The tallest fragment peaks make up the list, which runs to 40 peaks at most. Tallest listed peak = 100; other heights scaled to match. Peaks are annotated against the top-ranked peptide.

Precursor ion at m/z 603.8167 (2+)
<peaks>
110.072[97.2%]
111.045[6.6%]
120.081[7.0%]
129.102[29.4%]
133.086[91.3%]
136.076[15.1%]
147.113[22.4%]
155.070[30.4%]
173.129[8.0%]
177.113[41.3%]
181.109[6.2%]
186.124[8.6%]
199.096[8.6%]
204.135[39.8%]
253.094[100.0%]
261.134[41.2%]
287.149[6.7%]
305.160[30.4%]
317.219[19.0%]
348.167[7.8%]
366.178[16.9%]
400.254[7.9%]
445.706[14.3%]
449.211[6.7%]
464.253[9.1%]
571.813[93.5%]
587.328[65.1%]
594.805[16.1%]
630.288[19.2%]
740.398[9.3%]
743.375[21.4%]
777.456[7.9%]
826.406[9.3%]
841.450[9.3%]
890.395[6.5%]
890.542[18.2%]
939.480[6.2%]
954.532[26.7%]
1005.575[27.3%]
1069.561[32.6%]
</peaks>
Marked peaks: Imm-H = 110.07; y1-H2O = 129.10; Imm-Y = 136.08; y1 = 147.11; y2-H2O = 186.12; y2 = 204.14; b2 = 253.09; y3 = 317.22; b3-H2O = 348.17; b3 = 366.18; y4-CH4SO = 400.25; b7(2+) = 445.71; b4-H2O = 449.21; y4 = 464.25; p-CH4SO(2+) = 571.81; p-H2O(2+) = 594.81; b5 = 630.29; y6 = 740.40; b6 = 743.38; y7-CH4SO = 777.46; b7-CH4SO = 826.41; y7 = 841.45; y8 = 954.53; y9 = 1069.56
Possible identities:
1. HDLTYIM[Oxidation]LGK 99%
Chemical formula: C54H87N13O16S; Error: +6.1 ppm; Matched intensity: 61%; Source protein: BBSome complex member BBS4 (BBS4, Q96RK4); Residues: 167-176; Protein's organism: Homo sapiens; Precursor neutral mass: 1205.619 Da

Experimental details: Taxonomy: Homo sapiens. The protein sample was treated with trypsin for digestion. How were the ions fragmented? By HCD.